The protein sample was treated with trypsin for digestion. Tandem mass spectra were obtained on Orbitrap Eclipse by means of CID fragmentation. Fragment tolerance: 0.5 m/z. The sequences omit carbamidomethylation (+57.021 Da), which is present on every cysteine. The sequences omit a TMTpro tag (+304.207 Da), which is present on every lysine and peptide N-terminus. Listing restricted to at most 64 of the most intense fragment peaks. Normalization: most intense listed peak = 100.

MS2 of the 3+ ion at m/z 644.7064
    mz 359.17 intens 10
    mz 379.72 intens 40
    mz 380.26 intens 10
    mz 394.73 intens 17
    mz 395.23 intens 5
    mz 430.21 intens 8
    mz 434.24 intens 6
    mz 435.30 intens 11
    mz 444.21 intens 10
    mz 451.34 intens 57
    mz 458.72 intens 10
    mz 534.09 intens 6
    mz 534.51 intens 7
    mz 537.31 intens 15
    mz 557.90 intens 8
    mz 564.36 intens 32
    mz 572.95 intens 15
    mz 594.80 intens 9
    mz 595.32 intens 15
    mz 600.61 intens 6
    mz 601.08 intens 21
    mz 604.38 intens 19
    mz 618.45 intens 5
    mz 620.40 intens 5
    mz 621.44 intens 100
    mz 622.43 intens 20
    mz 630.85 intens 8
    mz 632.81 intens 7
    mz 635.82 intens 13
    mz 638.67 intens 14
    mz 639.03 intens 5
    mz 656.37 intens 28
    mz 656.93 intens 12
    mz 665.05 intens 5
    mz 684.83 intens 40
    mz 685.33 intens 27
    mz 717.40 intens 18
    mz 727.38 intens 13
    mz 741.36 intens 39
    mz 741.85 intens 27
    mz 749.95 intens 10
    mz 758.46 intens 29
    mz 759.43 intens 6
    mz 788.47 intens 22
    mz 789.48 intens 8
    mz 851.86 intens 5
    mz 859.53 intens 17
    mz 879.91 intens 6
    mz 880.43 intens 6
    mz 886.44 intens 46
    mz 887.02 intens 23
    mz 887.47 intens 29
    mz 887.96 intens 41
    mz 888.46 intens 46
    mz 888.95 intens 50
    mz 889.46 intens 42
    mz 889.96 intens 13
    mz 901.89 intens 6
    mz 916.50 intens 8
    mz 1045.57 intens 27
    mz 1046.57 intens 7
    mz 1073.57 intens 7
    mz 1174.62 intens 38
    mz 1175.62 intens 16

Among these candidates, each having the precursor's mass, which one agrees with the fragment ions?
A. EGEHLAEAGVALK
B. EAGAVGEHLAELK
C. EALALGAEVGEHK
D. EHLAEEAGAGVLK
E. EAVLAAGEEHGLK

It is E, EAVLAAGEEHGLK. The b and y ions that match come to 11 for A, 9 for B, 11 for C, 6 for D and 23 for E.

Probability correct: 0.99
Explained peaks:
379.72: y4++
430.21: b6++
451.34: y1
458.72: b7++
537.31: y7++
564.36: y2
572.95: y8++
604.38: b3
621.44: y3
622.43: y3 isotope
638.67: p-H2O+++
665.05: y10++
684.83: b11++
717.40: b4
741.36: b12++
749.95: y12++
758.46: y4
759.43: y4 isotope
788.47: b5
789.48: b5 isotope
859.53: b6
887.47: y5
916.50: b7
1045.57: b8
1046.57: b8 isotope
1073.57: y7
1174.62: b9
1175.62: b9 isotope